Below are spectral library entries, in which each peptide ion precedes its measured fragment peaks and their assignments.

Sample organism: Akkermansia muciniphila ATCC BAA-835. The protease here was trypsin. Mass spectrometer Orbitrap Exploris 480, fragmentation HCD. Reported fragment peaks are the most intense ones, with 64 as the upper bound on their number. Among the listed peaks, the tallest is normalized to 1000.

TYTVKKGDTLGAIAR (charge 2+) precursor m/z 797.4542
111.29 36
129.10 388
147.11 24
173.13 28
175.12 73 y1+
228.17 106 internal-VK
237.12 150 a2+
246.16 31 y2+
257.20 110 internal-KK
265.12 212 b2+
272.18 24
275.21 24
322.14 28
338.17 24 a3+
348.16 320 b3-H2O+
356.26 21 internal-VKK
366.17 316 b3+
374.28 46
419.23 63
437.24 32 y9++
447.22 270 b4-H2O+
465.24 74 b4+
487.30 63 y5+
501.29 88 y10++
565.34 338 y11++
593.33 33 b5+
600.38 33 y6+
614.87 158 y12++
624.42 34
643.37 29
656.39 34 y13-H2O++
665.40 362 y13++
701.43 263 y7+
721.43 155 b6+
732.91 32
733.41 40
737.35 36
739.45 399
746.93 66 y14++
754.37 79
766.44 22
769.87 24
770.37 46
775.44 93
778.45 31 b7+
779.42 81
780.37 33
788.45 305 parent-H2O++
789.44 44
816.46 104 y8+
854.48 248
873.48 1000 y9+
893.47 81 b8+
950.53 22
1001.57 973 y10+
1007.57 22
1107.62 28
1129.67 470 y11+
1219.65 88
1228.74 93 y12+
1235.66 31 b12+
1318.72 38
1329.79 86 y13+
1419.79 29 b14+
How sure: firm, 99%